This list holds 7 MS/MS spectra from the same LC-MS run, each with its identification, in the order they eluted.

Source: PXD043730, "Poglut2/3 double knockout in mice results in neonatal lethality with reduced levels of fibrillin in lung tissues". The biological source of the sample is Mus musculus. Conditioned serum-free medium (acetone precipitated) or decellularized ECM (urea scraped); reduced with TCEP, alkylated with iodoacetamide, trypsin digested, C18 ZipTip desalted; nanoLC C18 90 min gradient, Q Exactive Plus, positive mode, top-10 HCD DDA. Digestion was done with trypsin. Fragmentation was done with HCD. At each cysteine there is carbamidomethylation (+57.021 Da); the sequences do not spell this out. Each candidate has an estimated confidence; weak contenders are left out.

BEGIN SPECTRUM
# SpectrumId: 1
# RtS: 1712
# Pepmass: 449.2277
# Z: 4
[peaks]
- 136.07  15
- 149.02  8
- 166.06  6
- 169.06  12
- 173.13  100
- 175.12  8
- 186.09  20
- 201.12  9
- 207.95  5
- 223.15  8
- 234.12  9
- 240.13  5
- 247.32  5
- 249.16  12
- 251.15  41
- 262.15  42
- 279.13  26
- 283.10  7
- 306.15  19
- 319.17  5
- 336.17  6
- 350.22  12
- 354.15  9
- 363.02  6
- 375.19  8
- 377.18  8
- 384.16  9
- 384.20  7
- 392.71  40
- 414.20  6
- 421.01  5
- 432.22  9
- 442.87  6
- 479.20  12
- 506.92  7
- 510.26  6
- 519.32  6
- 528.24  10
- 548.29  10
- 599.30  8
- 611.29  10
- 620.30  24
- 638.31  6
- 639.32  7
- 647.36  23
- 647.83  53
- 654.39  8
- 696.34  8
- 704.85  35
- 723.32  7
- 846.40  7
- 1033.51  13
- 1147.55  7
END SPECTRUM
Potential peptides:
* SLGQNPSLRTEPHDSR | 0.99
PTMs: none
Assignments: 175.12 y1 +R, 262.15 y2 +S, 377.18 y3 +D, 611.29 y5 +PH, 306.15 y5 2+, 599.30 y10 2+, 647.83 y11 2+ +P, 432.22 y11 3+, 704.85 y12 2+ +N, 201.12 b2 +SL, 639.32 y11-NH3 2+, 696.34 y12-NH3 2+, 240.13 b3-H2O, 173.13 a2, 186.09 int GQ
Probable co-eluting peptide: LHVCQKI (2+), giving 251.15 b2, 350.22 b3, 548.29 y4, 638.31 b5, 647.36 y5

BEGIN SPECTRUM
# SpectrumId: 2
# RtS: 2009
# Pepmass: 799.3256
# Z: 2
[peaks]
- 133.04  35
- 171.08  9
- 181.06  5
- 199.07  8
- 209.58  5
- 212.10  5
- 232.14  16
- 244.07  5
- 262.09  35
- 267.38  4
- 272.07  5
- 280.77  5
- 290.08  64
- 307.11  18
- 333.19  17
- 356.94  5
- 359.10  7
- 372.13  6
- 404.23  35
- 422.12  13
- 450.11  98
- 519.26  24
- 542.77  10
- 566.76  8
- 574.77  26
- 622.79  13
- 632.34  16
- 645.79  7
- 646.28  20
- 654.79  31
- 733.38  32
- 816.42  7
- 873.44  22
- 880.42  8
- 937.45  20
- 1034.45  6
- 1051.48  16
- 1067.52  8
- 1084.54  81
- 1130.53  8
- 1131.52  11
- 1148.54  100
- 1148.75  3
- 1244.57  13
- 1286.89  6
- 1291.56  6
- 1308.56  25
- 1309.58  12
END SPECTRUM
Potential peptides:
* CECPNGM[Oxidation]TLDATGR | 0.99
PTMs: oxidation on M7
Assignments: 232.14 y2 +GR, 333.19 y3 +T, 404.23 y4 +A, 519.26 y5 +D, 632.34 y6 +L, 733.38 y7 +T, 880.42 y8 +M[Oxidation], 937.45 y9 +G, 1051.48 y10 +N, 1148.54 y11 +P, 574.77 y11 2+, 1308.56 y12 +C, 654.79 y12 2+, 290.08 b2 +CE, 450.11 b3 +C, 816.42 y8-CH4SO, 873.44 y9-CH4SO, 1034.45 y10-NH3, 1084.54 y11-CH4SO, 1130.53 y11-H2O, 1131.52 y11-NH3, 542.77 y11-CH4SO 2+, 1244.57 y12-CH4SO, 622.79 y12-CH4SO 2+, 645.79 y12-H2O 2+, 272.07 b2-H2O, 133.04 a1, 262.09 a2, 422.12 a3, 212.10 int PN, 372.13 int CPN

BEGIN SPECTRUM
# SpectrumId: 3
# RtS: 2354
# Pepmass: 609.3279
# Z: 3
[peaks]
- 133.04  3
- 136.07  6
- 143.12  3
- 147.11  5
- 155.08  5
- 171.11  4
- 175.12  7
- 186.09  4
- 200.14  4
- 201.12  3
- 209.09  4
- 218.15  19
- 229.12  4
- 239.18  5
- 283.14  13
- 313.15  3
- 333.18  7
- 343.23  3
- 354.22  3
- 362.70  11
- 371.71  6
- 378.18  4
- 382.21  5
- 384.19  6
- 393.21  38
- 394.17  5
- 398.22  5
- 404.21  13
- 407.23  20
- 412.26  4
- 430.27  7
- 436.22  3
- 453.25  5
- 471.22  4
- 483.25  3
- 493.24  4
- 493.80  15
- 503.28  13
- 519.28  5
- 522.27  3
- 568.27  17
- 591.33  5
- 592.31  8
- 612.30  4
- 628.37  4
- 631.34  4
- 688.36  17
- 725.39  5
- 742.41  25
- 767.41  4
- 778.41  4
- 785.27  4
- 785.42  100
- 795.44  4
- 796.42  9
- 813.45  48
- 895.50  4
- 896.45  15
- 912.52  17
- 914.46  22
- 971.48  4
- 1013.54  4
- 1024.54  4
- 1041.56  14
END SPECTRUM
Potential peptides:
* KTLSPTNAVEPGQVADAK | 0.99
PTMs: none
Assignments: 147.11 y1 +K, 218.15 y2 +A, 333.18 y3 +D, 404.21 y4 +A, 503.28 y5 +V, 631.34 y6 +Q, 688.36 y7 +G, 785.42 y8 +P, 393.21 y8 2+, 914.46 y9 +E, 343.23 b3 +KTL, 430.27 b4 +S, 628.37 b6 +PT, 742.41 b7 +N, 371.71 b7 2+, 813.45 b8 +A, 407.23 b8 2+, 912.52 b9 +V, 1041.56 b10 +E, 200.14 y2-H2O, 201.12 y2-NH3, 767.41 y8-H2O, 896.45 y9-H2O, 412.26 b4-H2O, 725.39 b7-NH3, 362.70 b7-H2O 2+, 795.44 b8-H2O, 796.42 b8-NH3, 398.22 b8-H2O 2+, 1024.54 b10-NH3, 143.12 int AV-CO, 155.08 int PG, 171.11 int AV, 186.09 int NA, 229.12 int VE, 283.14 int PGQ, 313.15 int PTN, 382.21 int PGQV, 384.19 int PTNA, 453.25 int PGQVA, 483.25 int PTNAV, 568.27 int PGQVAD, 612.30 int PTNAVE

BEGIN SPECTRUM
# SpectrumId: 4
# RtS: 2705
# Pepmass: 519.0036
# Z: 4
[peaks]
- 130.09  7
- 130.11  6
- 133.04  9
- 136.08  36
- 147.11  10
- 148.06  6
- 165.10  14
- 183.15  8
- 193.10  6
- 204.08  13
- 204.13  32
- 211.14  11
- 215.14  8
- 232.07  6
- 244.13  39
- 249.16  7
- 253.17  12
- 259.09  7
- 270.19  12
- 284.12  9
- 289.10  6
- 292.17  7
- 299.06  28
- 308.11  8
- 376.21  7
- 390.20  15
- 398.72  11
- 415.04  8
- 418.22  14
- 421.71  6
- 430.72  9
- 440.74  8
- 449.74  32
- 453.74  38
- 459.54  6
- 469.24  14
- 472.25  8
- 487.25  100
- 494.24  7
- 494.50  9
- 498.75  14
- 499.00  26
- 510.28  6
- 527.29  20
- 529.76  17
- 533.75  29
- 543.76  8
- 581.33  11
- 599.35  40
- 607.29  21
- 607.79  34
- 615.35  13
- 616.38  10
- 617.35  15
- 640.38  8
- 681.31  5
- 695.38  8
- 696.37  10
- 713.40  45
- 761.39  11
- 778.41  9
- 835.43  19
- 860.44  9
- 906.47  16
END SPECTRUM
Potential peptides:
* IRITDNM[Oxidation]FCAGYKPGEGK | 0.99
PTMs: oxidation on M7
Assignments: 147.11 y1 +K, 204.13 y2 +G, 390.20 y4 +GE, 487.25 y5 +P, 244.13 y5 2+, 615.35 y6 +K, 778.41 y7 +Y, 835.43 y8 +G, 418.22 y8 2+, 906.47 y9 +A, 453.74 y9 2+, 533.75 y10 2+ +C, 607.29 y11 2+ +F, 270.19 b2 +IR, 599.35 b5 +ITD, 713.40 b6 +N, 860.44 b7 +M[Oxidation], 430.72 b7 2+, 130.09 y1-NH3, 469.24 y5-H2O, 761.39 y7-NH3, 253.17 b2-NH3, 581.33 b5-H2O, 695.38 b6-H2O, 696.37 b6-NH3, 421.71 b7-H2O 2+, 204.08 int CA-CO, 215.14 int IT, 232.07 int CA, 284.12 int PGE, 289.10 int CAG, 292.17 int YK, 308.11 int FC, 133.04 imm. C(cam), 136.08 imm. Y

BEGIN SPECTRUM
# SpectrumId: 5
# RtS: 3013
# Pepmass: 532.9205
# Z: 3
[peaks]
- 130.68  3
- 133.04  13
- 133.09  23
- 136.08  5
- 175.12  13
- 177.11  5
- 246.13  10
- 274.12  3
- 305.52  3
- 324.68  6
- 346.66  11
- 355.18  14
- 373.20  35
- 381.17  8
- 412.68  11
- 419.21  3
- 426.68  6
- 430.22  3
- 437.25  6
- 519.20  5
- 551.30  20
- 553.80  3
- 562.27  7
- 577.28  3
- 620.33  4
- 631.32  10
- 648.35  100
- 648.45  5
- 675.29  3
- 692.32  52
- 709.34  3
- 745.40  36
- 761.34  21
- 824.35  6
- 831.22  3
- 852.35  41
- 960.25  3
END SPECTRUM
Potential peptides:
* CLRFDCPPNYVR | 0.99
PTMs: only the fixed ones
Assignments: 175.12 y1 +R, 437.25 y3 +YV, 551.30 y4 +N, 648.35 y5 +P, 324.68 y5 2+, 745.40 y6 +P, 373.20 y6 2+, 274.12 b2 +CL, 430.22 b3 +R, 692.32 b5 +FD, 346.66 b5 2+, 852.35 b6 +C, 426.68 b6 2+, 631.32 y5-NH3, 675.29 b5-NH3, 133.04 a1, 246.13 a2, 824.35 a6, 419.21 int RFD, 136.08 imm. Y

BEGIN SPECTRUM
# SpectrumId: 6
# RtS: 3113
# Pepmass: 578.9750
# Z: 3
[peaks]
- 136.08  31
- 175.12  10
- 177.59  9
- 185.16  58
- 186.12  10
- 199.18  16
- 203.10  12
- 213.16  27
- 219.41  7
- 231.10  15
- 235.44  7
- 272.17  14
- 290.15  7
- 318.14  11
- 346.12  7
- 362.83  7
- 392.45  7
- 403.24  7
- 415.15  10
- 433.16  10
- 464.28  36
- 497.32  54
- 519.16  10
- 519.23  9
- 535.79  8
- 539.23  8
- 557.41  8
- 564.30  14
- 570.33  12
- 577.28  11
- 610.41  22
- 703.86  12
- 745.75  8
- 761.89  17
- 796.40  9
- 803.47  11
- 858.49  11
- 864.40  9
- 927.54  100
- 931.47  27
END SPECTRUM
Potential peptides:
* VITEDSYPGYIPKPR | 0.90
PTMs: none
Assignments: 175.12 y1 +R, 272.17 y2 +P, 497.32 y4 +PK, 610.41 y5 +I, 927.54 y8 +PGY, 464.28 y8 2+, 761.89 y13 2+, 213.16 b2 +VI, 185.16 a2, 203.10 int TE-CO, 231.10 int TE, 318.14 int YPG, 346.12 int TED, 433.16 int TEDS, 136.08 imm. Y

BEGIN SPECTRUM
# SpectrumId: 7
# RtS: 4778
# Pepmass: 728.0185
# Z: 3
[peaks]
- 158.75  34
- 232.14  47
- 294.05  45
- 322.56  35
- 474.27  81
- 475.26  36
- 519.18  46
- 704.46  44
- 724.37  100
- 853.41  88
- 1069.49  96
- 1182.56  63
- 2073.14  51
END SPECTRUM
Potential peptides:
* [Gln->pyro-Glu]-QVQDQTEKELFESYIEGR | 0.90
PTMs: cyclisation to pyroglutamate on the N-terminus
Assignments: 232.14 y2 +GR, 474.27 y4 +IE, 724.37 y6 +SY, 853.41 y7 +E, 1069.49 b9, 1182.56 b10 +L